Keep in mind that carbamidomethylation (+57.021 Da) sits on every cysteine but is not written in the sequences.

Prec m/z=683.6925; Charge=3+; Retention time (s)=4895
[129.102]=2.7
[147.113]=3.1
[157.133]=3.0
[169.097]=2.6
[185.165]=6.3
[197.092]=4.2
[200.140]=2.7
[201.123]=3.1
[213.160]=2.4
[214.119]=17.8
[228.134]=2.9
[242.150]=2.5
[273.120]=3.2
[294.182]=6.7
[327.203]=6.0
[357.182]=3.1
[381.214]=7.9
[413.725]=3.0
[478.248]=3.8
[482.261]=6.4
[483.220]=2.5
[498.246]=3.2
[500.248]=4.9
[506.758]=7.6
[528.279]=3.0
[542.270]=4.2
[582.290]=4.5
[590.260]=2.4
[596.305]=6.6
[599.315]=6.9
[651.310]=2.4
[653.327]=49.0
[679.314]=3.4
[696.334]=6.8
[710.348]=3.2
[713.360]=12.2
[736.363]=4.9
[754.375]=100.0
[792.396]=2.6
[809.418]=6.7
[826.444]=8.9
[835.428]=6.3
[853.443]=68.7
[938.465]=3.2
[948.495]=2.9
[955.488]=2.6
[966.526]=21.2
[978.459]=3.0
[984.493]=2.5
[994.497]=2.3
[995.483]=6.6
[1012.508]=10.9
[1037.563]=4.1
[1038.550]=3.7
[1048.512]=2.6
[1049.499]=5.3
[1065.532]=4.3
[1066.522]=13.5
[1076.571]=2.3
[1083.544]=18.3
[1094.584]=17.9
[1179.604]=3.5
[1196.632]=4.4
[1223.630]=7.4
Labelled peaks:
754.375  y7
853.443  y8
653.327  y6
966.526  y9
1083.544  b11
1094.584  y11
214.119  b2
1066.522  b11-NH3
713.360  b7
1012.508  b10
826.444  b8
381.214  y3
1223.630  y12
599.315  b6
696.334  b7-NH3
294.182  y2
809.418  b8-NH3
596.305  y5
995.483  b10-NH3
482.261  y4
185.165  int. LV-CO
835.428  y8-H2O
327.203  b3
736.363  y7-H2O
582.290  b6-NH3
1196.632  b12
1065.532  b11-H2O
197.092  b2-NH3
1037.563  y10
1179.604  b12-NH3
938.465  b9-NH3
273.120  int. SNA
147.113  y1
201.123  int. LS
528.279  b5
228.134  int. NL
200.140  int. NL-CO
129.102  y1-H2O
955.488  b9
242.150  int. GAL
213.160  int. LV
994.497  b10-H2O
1076.571  y11-H2O
Peptide: VNLSNANLEGALVTGNTSFK (very strong)
Elemental formula: C88H145N25O31
Calculated monoisotopic mass: 2048.0538 Da
Matched intensity: 87%
Organism: Pisum sativum
Precursor neutral mass: 2048.056 Da
Order not fixed by the main ion series: V1-N2, S4-N5

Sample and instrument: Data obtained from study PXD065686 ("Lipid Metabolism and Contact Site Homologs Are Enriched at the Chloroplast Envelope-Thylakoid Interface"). Species of origin: Lathyrus oleraceus. The sample: material: chloroplast membrane fraction; extract: sucrose gradient membrane fraction, in-gel tryptic digest. The digest was prepared with trypsin. Acquisition was done on Orbitrap Eclipse.